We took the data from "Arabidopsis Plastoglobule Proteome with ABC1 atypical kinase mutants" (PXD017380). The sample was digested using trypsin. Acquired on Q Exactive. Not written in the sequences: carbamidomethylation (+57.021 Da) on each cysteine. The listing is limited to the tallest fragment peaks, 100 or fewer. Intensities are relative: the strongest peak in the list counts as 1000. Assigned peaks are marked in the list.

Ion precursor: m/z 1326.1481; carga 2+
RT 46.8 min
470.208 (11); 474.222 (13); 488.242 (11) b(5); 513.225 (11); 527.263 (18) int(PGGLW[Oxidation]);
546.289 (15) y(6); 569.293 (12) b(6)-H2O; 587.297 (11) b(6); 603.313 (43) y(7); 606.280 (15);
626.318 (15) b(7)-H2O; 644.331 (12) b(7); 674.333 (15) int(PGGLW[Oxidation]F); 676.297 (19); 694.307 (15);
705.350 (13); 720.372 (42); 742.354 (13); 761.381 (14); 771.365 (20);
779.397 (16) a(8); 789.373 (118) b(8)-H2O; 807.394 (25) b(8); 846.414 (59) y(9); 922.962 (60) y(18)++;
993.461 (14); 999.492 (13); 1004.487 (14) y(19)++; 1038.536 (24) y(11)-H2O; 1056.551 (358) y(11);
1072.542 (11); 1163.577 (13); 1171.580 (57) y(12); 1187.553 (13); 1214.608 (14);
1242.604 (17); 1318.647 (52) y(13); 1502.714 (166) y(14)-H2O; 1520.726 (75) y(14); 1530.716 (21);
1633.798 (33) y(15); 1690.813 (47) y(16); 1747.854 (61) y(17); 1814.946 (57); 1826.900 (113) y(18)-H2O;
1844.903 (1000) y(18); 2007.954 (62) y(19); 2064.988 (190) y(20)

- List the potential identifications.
  #1 LTGTDVGYPGGLW[Oxidation]FDPLGWGSGSPAK | 90%